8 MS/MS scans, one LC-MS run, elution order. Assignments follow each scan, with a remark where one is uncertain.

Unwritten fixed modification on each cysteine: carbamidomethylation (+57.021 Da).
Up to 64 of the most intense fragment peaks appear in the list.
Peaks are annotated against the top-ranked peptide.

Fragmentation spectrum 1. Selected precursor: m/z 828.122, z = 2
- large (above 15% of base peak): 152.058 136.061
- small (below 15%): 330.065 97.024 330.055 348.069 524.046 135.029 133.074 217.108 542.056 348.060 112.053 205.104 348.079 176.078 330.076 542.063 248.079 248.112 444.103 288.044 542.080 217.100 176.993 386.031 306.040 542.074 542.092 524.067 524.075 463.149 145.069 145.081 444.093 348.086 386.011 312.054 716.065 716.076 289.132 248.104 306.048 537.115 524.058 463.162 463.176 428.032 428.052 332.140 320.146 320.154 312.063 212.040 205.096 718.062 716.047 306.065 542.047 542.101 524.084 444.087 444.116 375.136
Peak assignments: none made
Proposed peptide: no reliable match

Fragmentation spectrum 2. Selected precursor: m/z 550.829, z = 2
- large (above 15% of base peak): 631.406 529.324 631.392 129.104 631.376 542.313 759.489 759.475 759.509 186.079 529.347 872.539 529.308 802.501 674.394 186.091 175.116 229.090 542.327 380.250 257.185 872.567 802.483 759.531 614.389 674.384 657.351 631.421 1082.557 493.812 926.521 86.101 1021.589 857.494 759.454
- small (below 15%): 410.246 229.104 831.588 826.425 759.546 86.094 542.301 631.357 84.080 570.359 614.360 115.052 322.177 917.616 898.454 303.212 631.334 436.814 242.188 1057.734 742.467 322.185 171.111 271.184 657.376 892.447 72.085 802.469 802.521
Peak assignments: none made
Proposed peptide: not identified

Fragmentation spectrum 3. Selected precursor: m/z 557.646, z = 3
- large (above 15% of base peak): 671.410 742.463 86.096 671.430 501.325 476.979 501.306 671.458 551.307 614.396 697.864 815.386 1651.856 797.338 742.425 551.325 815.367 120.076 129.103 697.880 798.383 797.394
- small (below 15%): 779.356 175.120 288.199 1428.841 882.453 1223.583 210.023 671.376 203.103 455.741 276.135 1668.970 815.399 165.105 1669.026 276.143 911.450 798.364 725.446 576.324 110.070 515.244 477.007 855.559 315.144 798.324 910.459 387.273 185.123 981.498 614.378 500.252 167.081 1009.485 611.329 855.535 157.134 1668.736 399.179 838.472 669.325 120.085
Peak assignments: none made
Proposed peptide: none found

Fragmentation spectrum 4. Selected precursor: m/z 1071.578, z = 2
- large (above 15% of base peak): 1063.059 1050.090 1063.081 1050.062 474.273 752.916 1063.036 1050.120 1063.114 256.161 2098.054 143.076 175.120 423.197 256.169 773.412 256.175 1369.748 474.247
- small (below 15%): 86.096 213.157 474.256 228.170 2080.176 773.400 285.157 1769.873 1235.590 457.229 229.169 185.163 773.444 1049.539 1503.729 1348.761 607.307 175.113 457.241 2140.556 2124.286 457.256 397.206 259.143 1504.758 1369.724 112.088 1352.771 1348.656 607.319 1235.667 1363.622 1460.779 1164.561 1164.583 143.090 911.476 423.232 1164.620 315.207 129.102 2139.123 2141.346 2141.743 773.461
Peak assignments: none made
Proposed peptide: no confident match

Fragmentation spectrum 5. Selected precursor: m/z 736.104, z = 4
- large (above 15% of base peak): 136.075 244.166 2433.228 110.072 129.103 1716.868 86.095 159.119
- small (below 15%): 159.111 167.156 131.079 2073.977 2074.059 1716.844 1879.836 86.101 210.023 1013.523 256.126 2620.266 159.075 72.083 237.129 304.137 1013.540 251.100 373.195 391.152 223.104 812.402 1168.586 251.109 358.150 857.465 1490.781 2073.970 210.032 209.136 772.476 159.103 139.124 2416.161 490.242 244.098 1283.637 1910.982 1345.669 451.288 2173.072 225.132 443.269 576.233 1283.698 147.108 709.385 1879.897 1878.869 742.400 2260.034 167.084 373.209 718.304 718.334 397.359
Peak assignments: y2+ +PK 244.166; y4+ +AQ 443.269; y7+ +DWI 857.465; y9+ +GV 1013.540; y13+ 1490.781; y15+ +PE 1716.868; y18+ +YGH 2073.977; y19+ +V 2173.072; y24+ 2620.266; b2+ +GT 159.075; y1-H2O+ 129.103; y22-H2O+ 2416.161; a2+ 131.079; internal YGH 358.150; internal PEDFS 576.233; Imm-V 72.083; Imm-L/I 86.095; Imm-H 110.072; Imm-Y 136.075
Proposed peptide: GTYSVSSSVYGHPEDFSKGVDWIAQPK
Reliability: strong
Intensity explained: 49%
Order not shown by the fragments: G1-T2, S4-S8, Y10-H12, P13-E14, D15-K18, G19-V20, D21-I23, A24-Q25, P26-K27

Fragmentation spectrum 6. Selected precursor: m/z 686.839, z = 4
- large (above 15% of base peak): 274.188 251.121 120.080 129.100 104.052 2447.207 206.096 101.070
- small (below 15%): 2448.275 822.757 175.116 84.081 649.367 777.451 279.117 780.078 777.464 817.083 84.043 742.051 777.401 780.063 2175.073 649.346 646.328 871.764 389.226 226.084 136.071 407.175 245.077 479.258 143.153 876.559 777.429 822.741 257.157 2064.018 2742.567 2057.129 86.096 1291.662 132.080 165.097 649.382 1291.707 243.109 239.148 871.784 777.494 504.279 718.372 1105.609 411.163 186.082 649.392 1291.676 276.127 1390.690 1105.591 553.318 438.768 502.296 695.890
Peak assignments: y1+ +R 175.116; y2+ +V 274.188; y4+ +ID 502.296; y5+ +F 649.367; y6+ +K 777.464; y7++ +V 438.768; y9+ +ND 1105.609; y11+ +AD 1291.662; y11++ 646.328; y13++ +YV 777.401; y18+++ 718.372; y19+++ +A 742.051; y20+++ +N 780.063; y21+++ +Q 822.741; y22+++ +F 871.764; b2+ +MF 279.117; b3+ +Q 407.175; y2-NH3+ 257.157; a2+ 251.121; internal QN 243.109; internal DE 245.077; internal KFID 504.279; Imm-E-H2O 84.043; Imm-K-NH3 84.081; Imm-L/I 86.096; Imm-Q 101.070; Imm-M 104.052; Imm-F 120.080
Proposed peptide: MFQNADEVQKYVADNDVKFIDVR
Reliability: very strong
Intensity explained: 62%
Order not shown by the fragments: D6-K10, Y11-V12, A13-D14, N15-D16, I20-D21

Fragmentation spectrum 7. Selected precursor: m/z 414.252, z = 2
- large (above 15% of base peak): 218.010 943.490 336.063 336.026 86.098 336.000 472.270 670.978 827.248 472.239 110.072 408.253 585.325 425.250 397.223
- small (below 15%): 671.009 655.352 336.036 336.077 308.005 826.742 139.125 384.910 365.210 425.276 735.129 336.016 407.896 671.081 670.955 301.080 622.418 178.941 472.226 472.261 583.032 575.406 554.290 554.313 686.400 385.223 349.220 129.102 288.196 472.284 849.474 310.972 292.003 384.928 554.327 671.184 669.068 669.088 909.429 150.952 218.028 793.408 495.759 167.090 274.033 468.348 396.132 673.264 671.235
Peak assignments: none made
Proposed peptide: no reliable match

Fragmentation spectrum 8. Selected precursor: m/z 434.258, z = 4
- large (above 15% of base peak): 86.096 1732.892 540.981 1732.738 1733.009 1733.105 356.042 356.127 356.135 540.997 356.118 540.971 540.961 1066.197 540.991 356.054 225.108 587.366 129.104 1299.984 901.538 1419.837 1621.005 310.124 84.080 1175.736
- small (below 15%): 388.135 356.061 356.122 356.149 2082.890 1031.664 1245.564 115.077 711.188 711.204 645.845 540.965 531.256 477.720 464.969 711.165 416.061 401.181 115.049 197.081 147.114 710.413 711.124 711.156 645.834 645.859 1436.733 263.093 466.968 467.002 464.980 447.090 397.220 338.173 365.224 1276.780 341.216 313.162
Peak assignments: y1+ +K 147.114; y13+ 1419.837; y13++ 710.413; y16+++ +GGS 540.981; y1-H2O+ 129.104; Imm-K-NH3 84.080; Imm-L/I 86.096
Proposed peptide: LGGSAAHERLLLANLAK
Reliability: weak

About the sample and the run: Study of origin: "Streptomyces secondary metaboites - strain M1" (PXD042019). In terms of species, the sample is from Streptomyces globisporus. A Streptomyces globisporus isolate (strain M1) from the rhizosphere of a traditional medicinal plant was characterised as a source of antimicrobial secondary metabolites. Its intracellular proteome from mycelium of a three-day broth culture was profiled by a single label-free shotgun proteomics run. Experimental condition: strain: M1 (rhizosphere isolate); material: mycelium (intracellular proteins); time: 3 days; extract: tryptic/Lys-C peptides of TCA-precipitated protein. Proteolytic enzyme: trypsin. Instrument of acquisition: TripleTOF 5600.